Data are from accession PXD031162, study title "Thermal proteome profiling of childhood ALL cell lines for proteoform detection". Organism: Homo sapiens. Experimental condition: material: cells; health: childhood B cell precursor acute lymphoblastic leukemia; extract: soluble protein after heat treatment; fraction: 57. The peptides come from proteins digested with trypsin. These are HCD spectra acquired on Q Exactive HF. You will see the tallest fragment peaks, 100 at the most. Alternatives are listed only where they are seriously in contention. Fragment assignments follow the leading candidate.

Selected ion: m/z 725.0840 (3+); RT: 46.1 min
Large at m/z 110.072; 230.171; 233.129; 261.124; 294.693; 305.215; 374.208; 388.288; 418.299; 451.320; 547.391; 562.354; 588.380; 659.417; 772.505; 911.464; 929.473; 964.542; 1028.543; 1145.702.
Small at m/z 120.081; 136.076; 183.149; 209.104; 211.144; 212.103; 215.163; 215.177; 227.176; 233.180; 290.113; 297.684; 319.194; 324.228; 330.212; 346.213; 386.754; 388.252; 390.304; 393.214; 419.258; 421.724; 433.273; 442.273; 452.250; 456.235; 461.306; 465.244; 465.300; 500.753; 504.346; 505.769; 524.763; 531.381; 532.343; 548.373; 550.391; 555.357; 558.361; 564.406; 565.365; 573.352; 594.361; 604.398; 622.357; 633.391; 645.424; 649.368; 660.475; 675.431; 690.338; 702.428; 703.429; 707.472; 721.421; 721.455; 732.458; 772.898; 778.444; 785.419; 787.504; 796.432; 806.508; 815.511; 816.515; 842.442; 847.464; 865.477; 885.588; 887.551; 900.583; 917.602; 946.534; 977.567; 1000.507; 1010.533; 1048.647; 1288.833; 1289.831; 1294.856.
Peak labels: y1+ +K[TMTpro] 451.320, y2+ +H 588.380, y2++ 294.693, y3+ +A 659.417, y3++ 330.212, y4+ +L 772.505, y4++ 386.754, y5+ +L 885.588, y6+ +Y 1048.647, y7+ +P 1145.702, y7++ 573.352, b1+ +[TMTpro]-M[Oxidation] 452.250, b3+ +GI 622.357, b4+ +Y 785.419, b5+ +G 842.442, b6+ +S 929.473, b7+ +V 1028.543, b3-CH4SO+ 558.361, b4-CH4SO+ 721.421, b5-CH4SO+ 778.444, b6-CH4SO+ 865.477, b6-H2O+ 911.464, b7-CH4SO+ 964.542, b7-H2O+ 1010.533, a3+ 594.361, internal PYL 374.208, H immonium 110.072, Y immonium 136.076, cleaved tag 305.215
Best match: [TMTpro]-M[Oxidation]GIYGSVPYLLAHK[TMTpro] [near certain]
PTMs: a TMTpro tag on the N-terminus, oxidation on M1 and a TMTpro tag on K14
Formula: C89[13C]14H163N19[15N]4O25S
Intensity explained: 48%
Backbone bonds with an ion: 12 of 13
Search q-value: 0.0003
Measured neutral mass: 2172.230 Da